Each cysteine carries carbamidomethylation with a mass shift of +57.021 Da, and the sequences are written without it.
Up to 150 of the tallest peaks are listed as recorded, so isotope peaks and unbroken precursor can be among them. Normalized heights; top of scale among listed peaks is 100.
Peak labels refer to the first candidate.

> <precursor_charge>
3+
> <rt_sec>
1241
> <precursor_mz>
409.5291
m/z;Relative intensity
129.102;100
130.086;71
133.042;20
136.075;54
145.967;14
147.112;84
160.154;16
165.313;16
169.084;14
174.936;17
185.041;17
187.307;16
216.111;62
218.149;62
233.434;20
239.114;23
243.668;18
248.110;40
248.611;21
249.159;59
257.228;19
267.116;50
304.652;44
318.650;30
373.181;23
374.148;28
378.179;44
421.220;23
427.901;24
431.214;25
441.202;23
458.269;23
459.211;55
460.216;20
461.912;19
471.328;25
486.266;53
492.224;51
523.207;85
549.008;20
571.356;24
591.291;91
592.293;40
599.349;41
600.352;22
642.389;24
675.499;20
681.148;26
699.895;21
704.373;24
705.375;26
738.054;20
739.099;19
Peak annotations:
- y1+ +K, 147.112
- y2+ +A, 218.149
- y3+ +C, 378.179
- y4+ +N, 492.224
- y5+ +V, 591.291
- y6+ +I, 704.373
- y7++ +H, 421.220
- b2+ +HT, 239.114
- b4+ +M[Oxidation]H, 523.207
- b5++ +I, 318.650
- y1-H2O+, 129.102
- y1-NH3+, 130.086
- b4-CH4SO+, 459.211
- internal VNC, 374.148
- C(cam) immonium, 133.042
- b4-CH4SO+ iso1, 460.216
- y5+ iso1, 592.293
Peptide: HTM[Oxidation]HIVNCAK [very high, 99%]
Mods: oxidation on M3
Monoisotopic mass: 1225.5696 Da
Precursor mass error: -3.4 ppm
Cleavages seen: 8 of 9
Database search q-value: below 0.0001
Protein match: Probable transaldolase (tal, A5FID4)
Species: Flavobacterium johnsoniae
Measured neutral mass: 1225.565 Da
Order taken from the database: H1-T2

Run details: organism=Flavobacterium johnsoniae UW101. Experimental condition: strain: UW101; extract: SDS-PAGE gel bands, trypsin digest. The protease used was trypsin. Measurements were performed with Orbitrap Fusion Lumos as the instrument.